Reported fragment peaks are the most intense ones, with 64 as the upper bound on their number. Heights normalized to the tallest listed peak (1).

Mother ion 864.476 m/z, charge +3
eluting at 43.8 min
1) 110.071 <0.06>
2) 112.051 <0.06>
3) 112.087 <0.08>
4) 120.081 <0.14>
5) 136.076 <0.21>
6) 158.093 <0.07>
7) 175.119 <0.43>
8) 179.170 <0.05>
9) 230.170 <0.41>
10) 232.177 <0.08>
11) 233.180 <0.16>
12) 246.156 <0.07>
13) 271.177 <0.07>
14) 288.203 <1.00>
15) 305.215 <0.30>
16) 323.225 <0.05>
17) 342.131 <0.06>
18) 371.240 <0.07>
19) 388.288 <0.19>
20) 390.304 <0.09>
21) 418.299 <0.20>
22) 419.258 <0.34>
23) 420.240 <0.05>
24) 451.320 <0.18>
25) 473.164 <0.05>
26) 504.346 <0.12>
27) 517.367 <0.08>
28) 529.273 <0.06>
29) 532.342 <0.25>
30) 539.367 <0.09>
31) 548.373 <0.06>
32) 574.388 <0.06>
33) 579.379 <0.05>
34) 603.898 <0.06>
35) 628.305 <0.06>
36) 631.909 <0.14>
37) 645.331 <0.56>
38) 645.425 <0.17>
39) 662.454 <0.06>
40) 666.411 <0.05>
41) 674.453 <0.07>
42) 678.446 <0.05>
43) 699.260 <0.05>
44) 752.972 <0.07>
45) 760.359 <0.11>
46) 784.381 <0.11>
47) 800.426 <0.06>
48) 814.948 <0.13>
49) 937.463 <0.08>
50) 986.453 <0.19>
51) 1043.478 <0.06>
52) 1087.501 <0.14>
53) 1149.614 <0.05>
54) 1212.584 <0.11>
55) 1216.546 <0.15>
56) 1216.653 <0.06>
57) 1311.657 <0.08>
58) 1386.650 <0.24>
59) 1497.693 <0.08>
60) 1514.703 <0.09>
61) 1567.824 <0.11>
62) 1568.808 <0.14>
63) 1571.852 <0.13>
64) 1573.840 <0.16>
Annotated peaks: 112.087 -> Imm-R-17; 158.093 -> y1-17; 175.119 -> y1; 271.177 -> y2-17; 288.203 -> y2; 305.215 -> intact tag; 342.131 -> int(PED); 419.258 -> b1; 473.164 -> int(DQND); 504.346 -> a2; 532.342 -> b2; 539.367 -> b4^2+; 628.305 -> y5-17; 631.909 -> b6^2+; 645.331 -> y5; 645.425 -> b3; 674.453 -> int(LK[TMTpro]Q); 699.260 -> int(PEDQND); 752.972 -> b8^2+; 760.359 -> y6; 986.453 -> y8; 1087.501 -> y9; 1216.546 -> y10; 1386.650 -> y12; 1497.693 -> y13-17; 1514.703 -> y13
Ranking: {"[TMTpro]-NILK[TMTpro]QGIETPEDQNDLR": "99%"}
Calculated monoisotopic mass: 2590.4212 Da | Share of listed intensity explained: 56% | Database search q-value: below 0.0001 | Protein: Splicing factor 1 (SF1, Q15637) | Taxon: Homo sapiens | Measured neutral mass: 2590.406 Da

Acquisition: The biological source of the sample is Homo sapiens. The peptides come from proteins digested with trypsin. MS/MS on Orbitrap Exploris 480, fragmentation by HCD.